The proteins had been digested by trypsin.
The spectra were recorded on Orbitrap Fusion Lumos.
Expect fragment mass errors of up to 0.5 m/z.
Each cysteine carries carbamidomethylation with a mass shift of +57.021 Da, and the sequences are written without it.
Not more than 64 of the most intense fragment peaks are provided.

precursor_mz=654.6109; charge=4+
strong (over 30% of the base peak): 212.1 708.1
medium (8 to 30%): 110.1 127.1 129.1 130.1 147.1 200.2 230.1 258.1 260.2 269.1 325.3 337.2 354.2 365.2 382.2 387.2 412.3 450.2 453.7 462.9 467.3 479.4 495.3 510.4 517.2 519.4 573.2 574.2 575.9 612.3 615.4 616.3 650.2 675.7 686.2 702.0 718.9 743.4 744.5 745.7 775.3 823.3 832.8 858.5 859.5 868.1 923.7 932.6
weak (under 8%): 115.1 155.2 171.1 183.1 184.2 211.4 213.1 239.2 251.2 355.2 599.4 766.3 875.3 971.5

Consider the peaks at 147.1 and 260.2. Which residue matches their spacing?
Difference 113.1, in line with leucine or isoleucine (L/I) (residue mass 113.1).

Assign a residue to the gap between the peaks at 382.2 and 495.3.
That is a gap of 113.1, so it matches leucine or isoleucine (L/I) (residue mass 113.1).

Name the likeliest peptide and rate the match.
LGPNLPCEADIHTLILDKNQIIK (confidence 99%)

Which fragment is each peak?
110.1: immonium H
129.1: y1-H2O
147.1: y1
171.1: b2
260.2: y2
354.2: a4
365.2: b4-NH3
382.2: b4
467.3: a5
495.3: b5
599.4: y10²⁺
615.4: y5
675.7: y17³⁺
708.1: y18³⁺
718.9: y12²⁺
743.4: y6
744.5: y6 13C
745.7: y19³⁺
766.3: b14²⁺
775.3: y13²⁺
858.5: y7
868.1: y15²⁺
932.6: y16²⁺
971.5: y8

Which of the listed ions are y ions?
y1, y2, y5, y6, y7, y8, y10, y12, y13, y15, y16, y17, y18 and y19.

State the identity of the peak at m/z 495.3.
The peak at m/z 495.3 is b5: the first 5 residues (LGPNL), charge 1+.

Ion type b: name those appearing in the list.
b2, b4, b5 and b14.

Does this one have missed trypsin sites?
Yes; the enzyme missed 1, after K18.